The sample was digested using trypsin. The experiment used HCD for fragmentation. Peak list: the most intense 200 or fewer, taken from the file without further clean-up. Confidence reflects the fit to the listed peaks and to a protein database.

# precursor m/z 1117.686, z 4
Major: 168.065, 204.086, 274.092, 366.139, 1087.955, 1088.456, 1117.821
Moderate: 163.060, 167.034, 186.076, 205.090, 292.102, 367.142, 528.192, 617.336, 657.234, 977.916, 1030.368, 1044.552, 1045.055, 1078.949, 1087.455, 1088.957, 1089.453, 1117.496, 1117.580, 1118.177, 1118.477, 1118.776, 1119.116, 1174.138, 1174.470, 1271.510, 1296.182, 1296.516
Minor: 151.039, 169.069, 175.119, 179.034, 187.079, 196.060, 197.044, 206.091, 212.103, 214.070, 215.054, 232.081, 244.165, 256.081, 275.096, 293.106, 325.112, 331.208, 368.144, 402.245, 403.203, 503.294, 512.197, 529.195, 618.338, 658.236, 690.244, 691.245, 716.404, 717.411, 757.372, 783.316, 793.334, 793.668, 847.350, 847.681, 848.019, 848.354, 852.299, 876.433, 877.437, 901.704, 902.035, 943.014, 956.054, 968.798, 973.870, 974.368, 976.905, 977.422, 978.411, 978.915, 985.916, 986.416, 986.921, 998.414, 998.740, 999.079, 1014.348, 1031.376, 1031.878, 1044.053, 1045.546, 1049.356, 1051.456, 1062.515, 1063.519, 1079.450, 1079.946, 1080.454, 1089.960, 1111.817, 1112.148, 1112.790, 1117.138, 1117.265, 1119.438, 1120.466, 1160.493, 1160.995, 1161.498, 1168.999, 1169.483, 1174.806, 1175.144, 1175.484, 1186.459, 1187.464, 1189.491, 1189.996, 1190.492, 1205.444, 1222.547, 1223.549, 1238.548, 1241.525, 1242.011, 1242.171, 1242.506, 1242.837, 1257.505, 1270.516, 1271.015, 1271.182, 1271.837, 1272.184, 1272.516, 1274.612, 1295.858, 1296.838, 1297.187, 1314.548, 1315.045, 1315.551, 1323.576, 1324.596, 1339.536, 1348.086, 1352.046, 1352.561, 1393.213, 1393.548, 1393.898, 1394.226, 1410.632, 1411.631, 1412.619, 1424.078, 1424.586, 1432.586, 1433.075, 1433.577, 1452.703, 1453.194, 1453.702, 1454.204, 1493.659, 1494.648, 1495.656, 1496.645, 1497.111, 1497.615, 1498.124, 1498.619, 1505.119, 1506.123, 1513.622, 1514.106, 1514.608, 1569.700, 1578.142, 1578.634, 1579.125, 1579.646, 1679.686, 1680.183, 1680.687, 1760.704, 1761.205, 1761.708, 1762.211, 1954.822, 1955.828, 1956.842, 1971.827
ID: not identified
Observed mass: 4466.715 Da